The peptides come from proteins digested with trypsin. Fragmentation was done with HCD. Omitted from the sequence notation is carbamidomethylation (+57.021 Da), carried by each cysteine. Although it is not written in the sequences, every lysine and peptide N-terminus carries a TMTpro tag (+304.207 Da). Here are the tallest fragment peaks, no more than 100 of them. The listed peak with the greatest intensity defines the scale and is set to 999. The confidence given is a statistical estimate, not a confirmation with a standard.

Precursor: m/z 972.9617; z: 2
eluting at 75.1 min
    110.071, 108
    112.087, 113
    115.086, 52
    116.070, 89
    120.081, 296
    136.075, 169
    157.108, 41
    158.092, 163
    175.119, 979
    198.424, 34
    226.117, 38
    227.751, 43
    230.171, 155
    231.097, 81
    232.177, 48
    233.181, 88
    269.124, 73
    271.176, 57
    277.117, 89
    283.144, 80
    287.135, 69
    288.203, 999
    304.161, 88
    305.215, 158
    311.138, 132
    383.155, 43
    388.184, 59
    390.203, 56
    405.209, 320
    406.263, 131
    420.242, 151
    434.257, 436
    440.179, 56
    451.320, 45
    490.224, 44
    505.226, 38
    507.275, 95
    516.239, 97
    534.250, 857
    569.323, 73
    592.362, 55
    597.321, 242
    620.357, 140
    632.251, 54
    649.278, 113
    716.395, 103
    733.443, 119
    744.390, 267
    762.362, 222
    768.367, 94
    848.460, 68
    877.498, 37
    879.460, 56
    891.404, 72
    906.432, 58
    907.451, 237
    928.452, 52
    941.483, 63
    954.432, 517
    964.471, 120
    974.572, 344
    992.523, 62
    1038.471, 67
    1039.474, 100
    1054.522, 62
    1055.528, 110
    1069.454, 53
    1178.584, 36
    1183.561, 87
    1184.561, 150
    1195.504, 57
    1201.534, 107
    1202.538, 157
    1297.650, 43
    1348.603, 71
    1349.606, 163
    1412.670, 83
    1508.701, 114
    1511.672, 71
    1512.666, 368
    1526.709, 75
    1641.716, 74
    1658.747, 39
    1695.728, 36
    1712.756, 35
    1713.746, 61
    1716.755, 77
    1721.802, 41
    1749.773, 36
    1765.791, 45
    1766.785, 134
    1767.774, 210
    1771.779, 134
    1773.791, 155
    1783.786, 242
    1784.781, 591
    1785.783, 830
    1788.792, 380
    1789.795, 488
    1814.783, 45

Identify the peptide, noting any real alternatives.
EYFYFELDETER
P(correct): 0.99

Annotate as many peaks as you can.
y1 = 175.119 | y4 = 534.250 | b1 = 434.257 | y3 = 405.209 | F immonium = 120.081 | b3 = 744.390 | b2 = 597.321 | b4 = 907.451 | y6 = 762.362 | Y immonium = 136.075 | y1-17 = 158.092 | cleaved tag = 305.215 | y9 13C = 1202.538 | a1 = 406.263 | y5 = 649.278 | R-17 immonium = 112.087 | y9 = 1201.534 | a3 = 716.395 | y4-18 = 516.239 | y2 = 304.161 | b6 = 1183.561 | a2 = 569.323 | y7 = 891.404 | y10 = 1348.603 | y11 = 1511.672 | y2-17 = 287.135 | y8 = 1038.471 | b5 = 1054.522 | y3-17 = 388.184 | int. YFE = 440.179 | int. FEL = 390.203 | a4 = 879.460 | y5-17 = 632.251 | y1-18 = 157.108 | int. FELD = 505.226

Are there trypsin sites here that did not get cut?
No, none.

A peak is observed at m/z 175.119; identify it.
Peak m/z 175.119 -> y1: the last residue (R), charge 1+.